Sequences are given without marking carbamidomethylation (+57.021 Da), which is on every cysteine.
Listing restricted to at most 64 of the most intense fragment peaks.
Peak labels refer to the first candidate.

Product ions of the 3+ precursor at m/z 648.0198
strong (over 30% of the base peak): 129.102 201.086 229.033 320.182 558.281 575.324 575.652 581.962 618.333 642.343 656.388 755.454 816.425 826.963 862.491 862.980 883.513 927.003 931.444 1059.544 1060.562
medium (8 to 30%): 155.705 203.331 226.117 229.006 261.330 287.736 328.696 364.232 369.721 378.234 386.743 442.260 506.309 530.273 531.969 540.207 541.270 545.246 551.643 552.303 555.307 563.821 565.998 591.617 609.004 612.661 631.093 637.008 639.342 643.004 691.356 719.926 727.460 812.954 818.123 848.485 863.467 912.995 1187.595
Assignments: y8 (816.425), y9 (931.444), y10 (1059.544), y10^2 (530.273), y11 (1187.595), b6 (656.388), b6^2 (328.696), b7 (755.454), b7^2 (378.234), b8 (883.513), b8^2 (442.260), b9^2 (506.309), b10^2 (563.821), b15^2 (826.963), b16^2 (862.491), b17^2 (927.003), y2-18 (201.086), b6-17^2 (320.182), b7-17^2 (369.721), b10-17^2 (555.307), a7 (727.460), precursor-17^3 (642.343)
Leading candidate: KARTAQVQKDARIGEAEA [probable]
Mass error: -0.8 ppm
Protein: Flotillin-1 (FLOT1, O75955)
Measured neutral mass: 1941.038 Da

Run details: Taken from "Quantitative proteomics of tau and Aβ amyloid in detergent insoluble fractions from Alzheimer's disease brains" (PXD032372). The sample analysed here came from Homo sapiens. Experimental condition: material: frontal cortex; clinical group: Alzheimer's disease. Digested with Lys-N. Fragmentation: HCD; instrument: Orbitrap Eclipse.